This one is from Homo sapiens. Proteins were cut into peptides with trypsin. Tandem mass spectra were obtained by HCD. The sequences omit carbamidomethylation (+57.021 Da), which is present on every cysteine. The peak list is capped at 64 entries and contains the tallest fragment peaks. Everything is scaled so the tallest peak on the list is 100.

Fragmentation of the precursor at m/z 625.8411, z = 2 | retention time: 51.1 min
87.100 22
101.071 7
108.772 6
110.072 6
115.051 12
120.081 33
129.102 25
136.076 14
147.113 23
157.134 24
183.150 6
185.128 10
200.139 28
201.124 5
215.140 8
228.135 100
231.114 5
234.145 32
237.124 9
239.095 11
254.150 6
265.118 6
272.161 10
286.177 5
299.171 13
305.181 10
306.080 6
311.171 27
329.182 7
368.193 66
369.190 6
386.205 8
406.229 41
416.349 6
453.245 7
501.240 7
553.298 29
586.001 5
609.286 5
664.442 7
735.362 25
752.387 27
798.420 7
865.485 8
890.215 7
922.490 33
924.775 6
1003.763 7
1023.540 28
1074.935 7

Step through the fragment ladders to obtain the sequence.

The precursor, m/z 625.8411 with charge state 2+, has neutral mass 1249.668 Da.

y series, C-terminal residue first, counted from water plus a proton (19.018):
y1 147.113: +128.095 = K
y2 234.145: +87.032 = S
y3 305.181: +71.036 = A
y4 406.229: +101.048 = T
y5 553.298: +147.069 = F
y7 752.387: +199.089 = a gap that may be A + Q (this step gives no order)
y8 865.485: +113.098 = L/I
y9 922.490: +57.005 = G
y10 1023.540: +101.050 = T
Last y ion to whole peptide (MH+): 227.13 = a gap that may be A + R, or L/I + N, or Q + V (this step gives no order)

Stepping through the b ions from the N-terminus, beginning from a proton (1.007):
b 115.051: +114.044 = a gap consistent with N, or G + G
b 228.135: +113.084 = L/I
b 329.182: +101.047 = T
b 386.205: +57.023 = G

Combined: (114.044 Da)LTGL(199.089 Da)FTASK. These steps give only the mass of each gap. Read L as L or I.

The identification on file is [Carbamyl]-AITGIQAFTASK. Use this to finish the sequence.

114.044 Da is [Carbamyl]-A, whose residues add up to 114.043.
199.089 Da is QA, whose residues add up to 199.096.
The whole peptide comes to 1249.667 Da, against 1249.668 measured.

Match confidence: 99%
Peak labels: imm. Q (101.071); b1 (115.051); imm. F (120.081); y1-H2O (129.102); y1 (147.113); a2 (200.139); IT internal (215.140); b2 (228.135); y2 (234.145); ITG-H2O internal (254.150); ITG internal (272.161); GIQ internal (299.171); y3 (305.181); b3-H2O (311.171); b3 (329.182); b4-H2O (368.193); b4 (386.205); y4 (406.229); y9-NH3 2+ (453.245); y5 (553.298); y7-NH3 (735.362); y7 (752.387); y8 (865.485); y9 (922.490); y10 (1023.540)